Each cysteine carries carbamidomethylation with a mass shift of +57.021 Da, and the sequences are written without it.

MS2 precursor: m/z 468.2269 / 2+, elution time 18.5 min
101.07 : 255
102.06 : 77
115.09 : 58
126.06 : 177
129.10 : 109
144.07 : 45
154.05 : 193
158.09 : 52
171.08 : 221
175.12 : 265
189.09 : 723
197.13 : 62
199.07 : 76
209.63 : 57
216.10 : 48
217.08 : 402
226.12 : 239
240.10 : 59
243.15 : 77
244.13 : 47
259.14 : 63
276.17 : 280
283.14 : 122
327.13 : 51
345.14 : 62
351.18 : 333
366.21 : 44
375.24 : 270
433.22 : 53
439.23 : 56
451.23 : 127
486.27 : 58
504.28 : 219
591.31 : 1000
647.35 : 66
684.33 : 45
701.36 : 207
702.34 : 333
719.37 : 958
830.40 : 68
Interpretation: SQ[Deamidated]QSEVTR [confident, 99%]
Mods: deamidation on Q2
Chemical formula: C36H62N12O17
Calculated mass: 934.4356 Da
Precursor error: +3.9 ppm
Matched intensity: 76%
Cleavages seen: 6 of 7
Protein's organism: Homo sapiens
Peak assignments:
101.07 : 255 "imm(Q)"
102.06 : 77 "imm(E)"
115.09 : 58 "?"
126.06 : 177 "?"
129.10 : 109 "?"
144.07 : 45 "?"
154.05 : 193 "?"
158.09 : 52 "y1-NH3"
171.08 : 221 "?"
175.12 : 265 "y1"
189.09 : 723 "a2"
197.13 : 62 "?"
199.07 : 76 "b2-H2O"
209.63 : 57 "?"
216.10 : 48 "QS internal"
217.08 : 402 "b2"
226.12 : 239 "?"
240.10 : 59 "?"
243.15 : 77 "?"
244.13 : 47 "y4-NH3++"
259.14 : 63 "y2-NH3"
276.17 : 280 "y2"
283.14 : 122 "?"
327.13 : 51 "b3-H2O"
345.14 : 62 "b3"
351.18 : 333 "y6-H2O++"
366.21 : 44 "?"
375.24 : 270 "y3"
433.22 : 53 "?"
439.23 : 56 "?"
451.23 : 127 "?"
486.27 : 58 "y4-H2O"
504.28 : 219 "y4"
591.31 : 1000 "y5"
647.35 : 66 "?"
684.33 : 45 "?"
701.36 : 207 "y6-H2O"
702.34 : 333 "y6-NH3"
719.37 : 958 "y6"
830.40 : 68 "y7-H2O"

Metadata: The sample was obtained from Homo sapiens. Conditions of this sample: material: stimulated saliva; extract: LysC and trypsin digest; method: nano-LC C18 reversed phase, Q Exactive HF, top12 DDA HCD. The peptides result from digestion with trypsin. The spectra were recorded with HCD fragmentation.